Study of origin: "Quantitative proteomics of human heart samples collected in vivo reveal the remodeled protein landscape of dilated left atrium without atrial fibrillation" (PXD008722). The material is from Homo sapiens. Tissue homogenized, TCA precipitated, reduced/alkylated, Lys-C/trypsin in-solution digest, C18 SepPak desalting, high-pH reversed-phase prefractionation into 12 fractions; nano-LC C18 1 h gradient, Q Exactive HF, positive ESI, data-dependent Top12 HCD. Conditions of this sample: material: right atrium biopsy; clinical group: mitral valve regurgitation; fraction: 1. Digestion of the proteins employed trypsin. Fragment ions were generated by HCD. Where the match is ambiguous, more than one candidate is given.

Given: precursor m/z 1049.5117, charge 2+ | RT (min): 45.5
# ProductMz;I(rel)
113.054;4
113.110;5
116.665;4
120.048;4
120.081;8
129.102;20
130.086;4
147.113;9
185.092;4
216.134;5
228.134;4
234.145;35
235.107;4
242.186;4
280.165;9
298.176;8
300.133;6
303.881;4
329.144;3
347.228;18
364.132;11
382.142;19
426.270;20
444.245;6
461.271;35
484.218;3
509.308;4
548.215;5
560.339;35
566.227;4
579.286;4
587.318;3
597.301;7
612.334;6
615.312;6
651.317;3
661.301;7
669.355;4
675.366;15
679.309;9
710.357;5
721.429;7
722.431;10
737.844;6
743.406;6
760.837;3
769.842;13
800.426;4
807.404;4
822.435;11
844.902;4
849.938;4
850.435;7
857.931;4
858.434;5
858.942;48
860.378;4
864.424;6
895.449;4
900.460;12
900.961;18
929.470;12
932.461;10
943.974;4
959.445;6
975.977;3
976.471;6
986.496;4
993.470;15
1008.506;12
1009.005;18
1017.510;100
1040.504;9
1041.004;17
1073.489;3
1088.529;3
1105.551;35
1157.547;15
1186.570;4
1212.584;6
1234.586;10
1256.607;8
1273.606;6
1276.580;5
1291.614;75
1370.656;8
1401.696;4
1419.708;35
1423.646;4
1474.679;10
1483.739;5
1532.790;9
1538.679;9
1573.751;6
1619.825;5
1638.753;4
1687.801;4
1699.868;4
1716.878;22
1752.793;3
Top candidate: FSM(ox)PSLKGEGPEFDVNLSK
Probability correct: 0.95
Modified residues: oxidation on M3 | Monoisotopic mass: 2097.0089 Da | Intensity explained: 83% | Backbone bonds with an ion: 16 of 18 | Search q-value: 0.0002 | Organism: Homo sapiens | Residues whose order the peaks leave open: G10-E12
Interpreted peaks: 1017.51 precursor-CH4SO++ | 1291.61 y12 | 858.94 y16++ | 234.15 y2 | 1105.55 y10 | 1419.71 y13 | 461.27 y4 | 560.34 y5 | 1716.88 y16 | 426.27 PSLK internal | 129.10 y1-H2O | 382.14 b3 | 347.23 y3 | 900.96 y17-CH4SO++ isotope | 1041.00 precursor-NH3++ | 993.47 b9 | 675.37 y6 | 769.84 b14++ | 929.47 b9-CH4SO | 900.46 y17-CH4SO++ | 822.44 y7 | 364.13 b3-H2O | 1234.59 y11 | 1474.68 b14-CH4SO | 932.46 y17++ | 147.11 y1 | 1532.79 y14 | 280.17 PSL-H2O internal | 1040.50 precursor-H2O++ | 1538.68 b14 | 679.31 b6 | 298.18 PSL internal | 120.08 imm(F) | 661.30 b6-H2O | 850.44 y16-NH3++ | 1273.61 y12-H2O | 615.31 b6-CH4SO | 1573.75 b15-CH4SO | 743.41 b7-CH4SO | 612.33 PSLKGE internal | 864.42 b8 | 1212.58 b12-CH4SO | 976.47 y18++ isotope | 444.25 y4-NH3 | 1619.83 y15 | 548.22 b5-H2O | 1276.58 b12 | 710.36 y13++ | 216.13 y2-H2O | 849.94 y16-H2O++ | 1401.70 y13-H2O | 807.40 b7 | 130.09 y1-NH3 | 943.97 y18-CH4SO++ | 242.19 LK internal | 566.23 b5 | 228.13 NL internal | 185.09 PS internal | 986.50 b10-CH4SO | 1423.65 b13 | 235.11 b2 | 1687.80 b16-CH4SO | 800.43 b8-CH4SO | 975.98 y18++ | 760.84 b14-H2O++ | 1088.53 y10-NH3 | 651.32 a6 | 329.14 DVN internal